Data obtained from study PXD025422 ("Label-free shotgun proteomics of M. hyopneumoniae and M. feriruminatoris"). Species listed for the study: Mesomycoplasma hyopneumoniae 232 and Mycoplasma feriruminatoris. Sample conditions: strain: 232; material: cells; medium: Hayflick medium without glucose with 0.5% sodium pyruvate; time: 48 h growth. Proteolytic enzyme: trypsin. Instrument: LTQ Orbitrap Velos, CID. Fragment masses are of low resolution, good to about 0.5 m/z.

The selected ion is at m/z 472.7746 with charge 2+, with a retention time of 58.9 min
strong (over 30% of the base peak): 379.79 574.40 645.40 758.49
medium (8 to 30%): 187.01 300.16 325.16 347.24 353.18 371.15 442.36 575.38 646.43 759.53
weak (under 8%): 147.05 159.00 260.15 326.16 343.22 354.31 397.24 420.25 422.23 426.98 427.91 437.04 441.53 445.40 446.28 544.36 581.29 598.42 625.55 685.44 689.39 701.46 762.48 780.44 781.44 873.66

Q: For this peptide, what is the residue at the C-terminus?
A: Lysine, symbol K.

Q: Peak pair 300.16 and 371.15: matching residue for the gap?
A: The spacing comes out at 70.99. That corresponds to alanine (A), residue mass 71.04.

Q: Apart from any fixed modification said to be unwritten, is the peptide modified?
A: No modification to report.

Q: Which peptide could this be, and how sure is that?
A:
1. ADLANLSIK, 0.99

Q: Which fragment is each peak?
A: {"y1": 147.05, "y2": 260.15, "y3": 347.24, "y5": 574.40, "y6": 645.40, "y7": 758.49, "y7++": 379.79, "y8": 873.66, "b2": 187.01, "b3": 300.16, "b4": 371.15, "b6": 598.42, "b7": 685.44, "y4-H2O": 442.36, "b4-H2O": 353.18, "b6-NH3": 581.29, "b8-H2O": 780.44, "a2": 159.00, "a4": 343.22, "b4-H2O isotope": 354.31, "y5 isotope": 575.38, "y6 isotope": 646.43, "y7 isotope": 759.53}

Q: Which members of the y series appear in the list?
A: y1, y2, y3, y5, y6, y7 and y8.